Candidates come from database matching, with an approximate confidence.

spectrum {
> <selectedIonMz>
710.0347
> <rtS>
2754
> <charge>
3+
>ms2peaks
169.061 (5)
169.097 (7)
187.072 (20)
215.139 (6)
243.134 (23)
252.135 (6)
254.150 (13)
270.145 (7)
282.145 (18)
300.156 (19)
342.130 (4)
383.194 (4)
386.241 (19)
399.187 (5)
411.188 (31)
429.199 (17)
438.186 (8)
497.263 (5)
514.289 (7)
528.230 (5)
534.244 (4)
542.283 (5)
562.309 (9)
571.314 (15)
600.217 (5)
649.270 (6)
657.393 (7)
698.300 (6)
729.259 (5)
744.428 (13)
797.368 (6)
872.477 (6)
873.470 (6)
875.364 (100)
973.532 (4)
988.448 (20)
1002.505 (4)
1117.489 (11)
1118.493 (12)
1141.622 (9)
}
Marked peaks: b3-H2O (252.135); b3 (270.145); y4 (386.241); y12-H2O²⁺ (562.309); y12²⁺ (571.314); y7 (657.393); y8 (744.428); y9 (872.477); y10 (973.532); y12 (1141.622)
Candidate peptides: {"ATPATEESTVPATQSSALPAAK": "very likely"}
Elemental formula: C90H150N24O35
Monoisotopic mass: 2127.0695 Da
Precursor mass error: +6.0 ppm
Cleavages seen: 7 of 21
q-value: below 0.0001
Source protein: CaM kinase-like vesicle-associated protein (Camkv, Q3UHL1)
Protein positions: 445-466
Protein's organism: Mus musculus
Measured neutral mass: 2127.082 Da
Order not shown by the fragments: A1-P3, A4-V10, P11-A12, S16-L18, P19-K22
Likely interfering peptide: EGLELPEDEEEK, charge 2, m/z 708.83; its peaks: b2 (187.072); b3 (300.156); b4 (429.199); y4 (534.244); b5 (542.283); y5 (649.270); y7 (875.364); y8 (988.448); y9 (1117.489)

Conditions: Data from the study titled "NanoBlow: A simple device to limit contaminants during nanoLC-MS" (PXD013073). Sample organism: Mus musculus. The sample: material: brain tryptic digest; dose: 100 ng peptide injected. The enzyme used for digestion was trypsin. Spectra were acquired by HCD fragmentation; the instrument was Q Exactive.